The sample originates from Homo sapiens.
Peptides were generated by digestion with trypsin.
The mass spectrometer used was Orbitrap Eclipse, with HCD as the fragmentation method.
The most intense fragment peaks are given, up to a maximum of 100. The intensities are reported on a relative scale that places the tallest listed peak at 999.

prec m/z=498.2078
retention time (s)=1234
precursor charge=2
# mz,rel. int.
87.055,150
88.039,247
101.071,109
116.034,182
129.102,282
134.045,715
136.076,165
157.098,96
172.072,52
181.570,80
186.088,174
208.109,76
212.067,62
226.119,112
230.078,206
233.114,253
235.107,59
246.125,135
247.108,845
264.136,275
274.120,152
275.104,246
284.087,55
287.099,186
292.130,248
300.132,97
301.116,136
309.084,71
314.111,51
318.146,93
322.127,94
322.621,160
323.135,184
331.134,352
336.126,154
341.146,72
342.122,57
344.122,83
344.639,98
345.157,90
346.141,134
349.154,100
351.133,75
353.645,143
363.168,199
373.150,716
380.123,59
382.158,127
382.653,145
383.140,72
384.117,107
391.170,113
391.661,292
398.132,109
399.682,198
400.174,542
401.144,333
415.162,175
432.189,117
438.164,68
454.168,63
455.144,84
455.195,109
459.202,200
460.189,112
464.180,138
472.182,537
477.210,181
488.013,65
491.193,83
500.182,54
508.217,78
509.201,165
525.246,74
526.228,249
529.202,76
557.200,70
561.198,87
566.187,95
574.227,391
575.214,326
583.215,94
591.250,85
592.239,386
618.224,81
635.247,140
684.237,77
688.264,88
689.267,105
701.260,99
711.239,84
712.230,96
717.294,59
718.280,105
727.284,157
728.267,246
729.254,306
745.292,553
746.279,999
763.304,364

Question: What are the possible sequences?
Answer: QYANDNGVD
Match confidence: 0.99

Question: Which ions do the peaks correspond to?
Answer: 134.045 y1; 233.114 y2; 292.130 b2; 363.168 b3; 477.210 b4; 592.239 b5; 763.304 b7; 116.034 y1-18; 274.120 b2-18; 275.104 b2-17; 345.157 b3-18; 346.141 b3-17; 459.202 b4-18; 460.189 b4-17; 574.227 b5-18; 575.214 b5-17; 745.292 b7-18; 746.279 b7-17; 101.071 a1; 264.136 a2; 287.099 int. DNG; 301.116 int. AND; 344.122 int. NDN; 349.154 int. YAN; 401.144 int. NDNG; 415.162 int. ANDN; 464.180 int. YAND; 87.055 Imm-N; 88.039 Imm-D; 136.076 Imm-Y

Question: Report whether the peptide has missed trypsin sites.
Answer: No missed cleavages.

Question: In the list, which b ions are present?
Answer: b2, b3, b4, b5 and b7.

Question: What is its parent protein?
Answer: Immunoglobulin G-binding protein G (spg, P06654, Streptococcus sp.), residues 258 to 266.